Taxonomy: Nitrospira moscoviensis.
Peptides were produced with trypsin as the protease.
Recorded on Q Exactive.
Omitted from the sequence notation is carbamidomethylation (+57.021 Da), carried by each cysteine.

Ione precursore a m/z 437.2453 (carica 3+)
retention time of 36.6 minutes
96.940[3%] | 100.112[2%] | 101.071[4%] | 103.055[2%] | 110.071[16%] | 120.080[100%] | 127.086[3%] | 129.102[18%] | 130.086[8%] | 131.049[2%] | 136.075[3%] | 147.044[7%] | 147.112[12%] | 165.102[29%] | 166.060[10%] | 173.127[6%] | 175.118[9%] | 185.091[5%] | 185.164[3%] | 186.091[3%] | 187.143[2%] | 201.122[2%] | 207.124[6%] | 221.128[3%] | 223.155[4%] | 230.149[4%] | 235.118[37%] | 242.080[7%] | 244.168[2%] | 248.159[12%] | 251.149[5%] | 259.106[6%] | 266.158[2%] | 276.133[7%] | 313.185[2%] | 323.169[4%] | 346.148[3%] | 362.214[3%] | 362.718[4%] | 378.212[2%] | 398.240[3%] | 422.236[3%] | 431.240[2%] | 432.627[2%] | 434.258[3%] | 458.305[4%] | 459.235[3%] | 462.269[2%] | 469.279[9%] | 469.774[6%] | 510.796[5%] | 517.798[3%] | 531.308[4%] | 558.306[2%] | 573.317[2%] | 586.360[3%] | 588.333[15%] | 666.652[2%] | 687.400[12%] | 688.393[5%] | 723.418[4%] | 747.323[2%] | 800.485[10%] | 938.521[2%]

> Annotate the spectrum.
101.07 imm Q
110.07 imm H
120.08 imm F
129.10 y1-18
130.09 y1-17
147.11 y1
173.13 int VT-28
185.09 int PS
201.12 int VT
207.12 int PH-28
223.16 int HL-28
230.15 y2-18
235.12 int PH
248.16 y2
251.15 int HL
259.11 b2-17
266.16 y5^2+
276.13 b2
313.19 y9^3+
431.24 prec-18^3+
434.26 y4
469.28 y9^2+
517.80 y10^2+
531.31 y5
588.33 y6
687.40 y7
800.49 y8

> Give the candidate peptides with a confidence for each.
FQPHLVGPSVTK, very strong